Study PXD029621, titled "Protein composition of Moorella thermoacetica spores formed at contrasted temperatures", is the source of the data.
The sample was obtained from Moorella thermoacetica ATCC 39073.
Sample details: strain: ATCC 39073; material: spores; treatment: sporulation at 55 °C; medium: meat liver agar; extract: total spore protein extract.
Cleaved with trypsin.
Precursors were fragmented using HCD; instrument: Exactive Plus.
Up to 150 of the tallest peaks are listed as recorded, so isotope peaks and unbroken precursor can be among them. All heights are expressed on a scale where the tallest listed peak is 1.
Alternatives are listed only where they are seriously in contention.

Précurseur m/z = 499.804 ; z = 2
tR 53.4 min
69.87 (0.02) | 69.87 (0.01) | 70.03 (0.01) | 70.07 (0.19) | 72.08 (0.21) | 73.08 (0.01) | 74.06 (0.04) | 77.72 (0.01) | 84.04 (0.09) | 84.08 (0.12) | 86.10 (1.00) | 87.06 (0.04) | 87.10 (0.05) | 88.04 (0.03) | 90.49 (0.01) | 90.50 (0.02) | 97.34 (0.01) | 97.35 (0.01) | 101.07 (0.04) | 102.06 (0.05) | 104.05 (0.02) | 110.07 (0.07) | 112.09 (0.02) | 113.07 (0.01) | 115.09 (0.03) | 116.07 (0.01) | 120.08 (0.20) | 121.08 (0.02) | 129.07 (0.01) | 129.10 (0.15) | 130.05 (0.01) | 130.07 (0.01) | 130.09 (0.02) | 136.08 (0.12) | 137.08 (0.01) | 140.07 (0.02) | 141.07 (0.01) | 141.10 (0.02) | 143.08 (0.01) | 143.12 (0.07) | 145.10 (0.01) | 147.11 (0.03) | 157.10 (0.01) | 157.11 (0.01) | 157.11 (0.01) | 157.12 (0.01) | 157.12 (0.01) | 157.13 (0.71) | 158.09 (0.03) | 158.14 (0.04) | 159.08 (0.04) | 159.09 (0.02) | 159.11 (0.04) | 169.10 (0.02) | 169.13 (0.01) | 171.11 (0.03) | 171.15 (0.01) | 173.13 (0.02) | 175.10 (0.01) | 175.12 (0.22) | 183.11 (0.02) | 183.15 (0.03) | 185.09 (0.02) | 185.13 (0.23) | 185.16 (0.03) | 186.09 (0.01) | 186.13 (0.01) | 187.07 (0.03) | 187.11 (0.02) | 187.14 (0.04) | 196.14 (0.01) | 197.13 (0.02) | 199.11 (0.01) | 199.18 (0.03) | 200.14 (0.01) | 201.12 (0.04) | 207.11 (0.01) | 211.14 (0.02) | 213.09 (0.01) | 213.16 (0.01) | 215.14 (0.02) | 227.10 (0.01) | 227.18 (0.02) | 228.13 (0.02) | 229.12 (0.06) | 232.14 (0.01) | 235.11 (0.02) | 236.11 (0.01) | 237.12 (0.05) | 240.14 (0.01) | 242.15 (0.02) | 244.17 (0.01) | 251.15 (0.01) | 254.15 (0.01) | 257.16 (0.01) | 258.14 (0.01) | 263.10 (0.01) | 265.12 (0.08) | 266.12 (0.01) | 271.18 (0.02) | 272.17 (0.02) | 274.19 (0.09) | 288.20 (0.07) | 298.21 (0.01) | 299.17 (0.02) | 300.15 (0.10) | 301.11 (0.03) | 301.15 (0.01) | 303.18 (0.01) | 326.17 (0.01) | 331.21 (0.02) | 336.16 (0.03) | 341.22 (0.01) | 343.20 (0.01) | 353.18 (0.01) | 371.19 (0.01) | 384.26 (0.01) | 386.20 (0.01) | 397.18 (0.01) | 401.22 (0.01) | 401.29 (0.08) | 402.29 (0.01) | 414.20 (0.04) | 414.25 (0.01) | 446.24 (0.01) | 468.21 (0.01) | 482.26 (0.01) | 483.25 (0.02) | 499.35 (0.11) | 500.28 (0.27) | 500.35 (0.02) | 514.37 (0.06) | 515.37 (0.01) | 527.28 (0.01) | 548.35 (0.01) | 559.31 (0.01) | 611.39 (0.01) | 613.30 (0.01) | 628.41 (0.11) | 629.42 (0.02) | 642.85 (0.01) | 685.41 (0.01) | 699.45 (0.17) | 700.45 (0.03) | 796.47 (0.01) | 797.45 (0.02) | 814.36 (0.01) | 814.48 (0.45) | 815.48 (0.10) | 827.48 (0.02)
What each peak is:
* 175.12 = y1
* 288.20 = y2
* 401.29 = y3
* 514.37 = y4
* 628.41 = y5
* 699.45 = y6
* 814.48 = y7
* 185.13 = b2
* 300.15 = b3
* 371.19 = b4
* 157.11 = y1-H2O
* 158.09 = y1-NH3
* 271.18 = y2-NH3
* 384.26 = y3-NH3
* 611.39 = y5-NH3
* 796.47 = y7-H2O
* 797.45 = y7-NH3
* 353.18 = b4-H2O
* 468.21 = b5-NH3
* 157.13 = a2
* 159.08 = internal DA-CO
* 186.09 = internal AN
* 187.07 = internal DA
* 199.18 = internal LI-CO
* 200.14 = internal NL-CO
* 201.12 = internal LD-CO
* 227.18 = internal LI
* 228.13 = internal NL
* 229.12 = internal LD
* 299.17 = internal ANL
* 301.11 = internal DAN
* 341.22 = internal NLI
* 414.20 = internal LDAN
* 86.10 = immonium L/I
* 87.06 = immonium N
* 88.04 = immonium D
* 112.09 = immonium R-NH3
* 87.10 = immonium L/I 13C
* 158.14 = a2 13C
* 186.13 = b2 13C
* 301.15 = b3 13C
* 402.29 = y3 13C
* 515.37 = y4 13C
* 629.42 = y5 13C
* 700.45 = y6 13C
* 815.48 = y7 13C
Interpretation: ALDANLILR
Assignment confidence: very strong
PTMs: none
Explained intensity: 56%
Bonds covered: 7 of 8
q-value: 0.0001
Order not shown by the fragments: A1-L2